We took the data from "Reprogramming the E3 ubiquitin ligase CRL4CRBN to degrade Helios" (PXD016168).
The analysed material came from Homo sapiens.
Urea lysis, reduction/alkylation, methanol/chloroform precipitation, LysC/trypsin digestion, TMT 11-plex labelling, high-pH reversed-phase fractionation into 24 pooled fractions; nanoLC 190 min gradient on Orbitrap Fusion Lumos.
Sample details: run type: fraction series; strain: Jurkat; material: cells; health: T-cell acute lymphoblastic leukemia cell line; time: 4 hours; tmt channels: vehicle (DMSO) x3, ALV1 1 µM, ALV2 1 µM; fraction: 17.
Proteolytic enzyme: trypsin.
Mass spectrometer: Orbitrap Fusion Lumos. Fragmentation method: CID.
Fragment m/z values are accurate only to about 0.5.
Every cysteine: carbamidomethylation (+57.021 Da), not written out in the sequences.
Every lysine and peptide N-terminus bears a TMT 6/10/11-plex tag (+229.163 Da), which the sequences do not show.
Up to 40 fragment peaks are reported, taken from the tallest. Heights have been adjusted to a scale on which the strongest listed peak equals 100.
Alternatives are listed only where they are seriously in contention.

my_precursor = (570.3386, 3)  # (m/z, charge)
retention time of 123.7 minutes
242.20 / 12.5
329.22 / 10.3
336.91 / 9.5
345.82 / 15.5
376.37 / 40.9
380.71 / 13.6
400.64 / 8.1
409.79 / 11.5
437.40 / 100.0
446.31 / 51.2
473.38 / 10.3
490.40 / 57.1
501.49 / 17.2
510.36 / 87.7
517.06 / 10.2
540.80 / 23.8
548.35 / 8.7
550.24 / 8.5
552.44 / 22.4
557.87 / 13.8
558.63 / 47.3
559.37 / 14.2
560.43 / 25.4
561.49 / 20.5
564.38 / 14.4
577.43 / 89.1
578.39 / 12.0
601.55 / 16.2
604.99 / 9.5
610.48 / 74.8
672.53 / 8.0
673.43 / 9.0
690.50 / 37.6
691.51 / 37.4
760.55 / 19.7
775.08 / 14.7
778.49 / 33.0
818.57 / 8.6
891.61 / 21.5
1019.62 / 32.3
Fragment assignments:
376.37 y1 +K
490.40 y2 +N
577.43 y3 +S
690.50 y4 +L
345.82 y4++
818.57 y5 +Q
409.79 y5++
778.49 b5
891.61 b6 +L
446.31 b6++
1019.62 b7 +Q
610.48 b9++ +LS
473.38 y2-NH3
559.37 y3-H2O
672.53 y4-H2O
437.40 b6-H2O++
601.55 b9-H2O++
501.49 b7-H2O++ or y7-NH3++
560.43 y3-NH3 or b3-H2O
673.43 b4-H2O or y4-NH3
564.38 p-H2O+++
Assignment: YNALSLQLSNK (prob. 0.99)
Calculated monoisotopic mass: 1707.9925 Da
Error: +0.9 ppm
Backbone bonds with an ion: 6 of 10
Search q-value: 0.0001
Order not shown by the fragments: Y1-S5